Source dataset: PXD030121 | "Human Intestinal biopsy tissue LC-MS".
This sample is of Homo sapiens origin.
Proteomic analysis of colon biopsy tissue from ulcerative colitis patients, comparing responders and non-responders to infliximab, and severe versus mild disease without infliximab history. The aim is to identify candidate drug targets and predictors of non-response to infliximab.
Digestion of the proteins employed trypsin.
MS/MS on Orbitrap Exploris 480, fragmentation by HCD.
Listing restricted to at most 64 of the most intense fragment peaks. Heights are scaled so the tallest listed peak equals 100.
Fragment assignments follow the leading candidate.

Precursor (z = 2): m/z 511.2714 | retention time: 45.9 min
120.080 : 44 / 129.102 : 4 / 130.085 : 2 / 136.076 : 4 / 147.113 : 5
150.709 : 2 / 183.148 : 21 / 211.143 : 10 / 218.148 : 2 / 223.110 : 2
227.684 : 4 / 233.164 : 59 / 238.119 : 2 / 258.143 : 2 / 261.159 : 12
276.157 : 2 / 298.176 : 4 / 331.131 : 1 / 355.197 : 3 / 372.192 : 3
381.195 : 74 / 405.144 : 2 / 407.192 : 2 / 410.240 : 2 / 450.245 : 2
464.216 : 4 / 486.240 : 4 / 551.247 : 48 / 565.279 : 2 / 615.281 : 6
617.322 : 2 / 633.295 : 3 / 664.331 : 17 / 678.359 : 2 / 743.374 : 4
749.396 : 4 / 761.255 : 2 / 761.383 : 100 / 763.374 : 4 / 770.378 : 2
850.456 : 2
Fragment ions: 147.11 is y1 +K | 276.16 is y2 +E | 407.19 is y3 +M | 464.22 is y4 +G | 551.25 is y5 +S | 664.33 is y6 +I | 761.38 is y7 +P | 381.20 is y7^2 | 261.16 is b2 +FL | 129.10 is y1-H2O | 130.09 is y1-NH3 | 258.14 is y2-H2O | 743.37 is y7-H2O | 372.19 is y7-H2O^2 | 233.16 is a2 | 183.15 is int. LP-CO | 211.14 is int. LP | 298.18 is int. PIS | 355.20 is int. PISG | 405.14 is int. SGME | 486.24 is int. PISGM | 615.28 is int. PISGME | 120.08 is immonium F
Top hit: FLPISGMEK
Assignment confidence: very strong
Modifications: none; Formula: C47H76N10O13S; Calculated monoisotopic mass: 1020.5314 Da; Mass error: -3.1 ppm; Explained intensity: 91%; Protein: Scavenger receptor cysteine-rich type 1 protein M130 (CD163, Q86VB7); Position in protein: 1134-1142; Taxon: Homo sapiens; Observed mass: 1020.528 Da; Order not fixed by the main ion series: F1-L2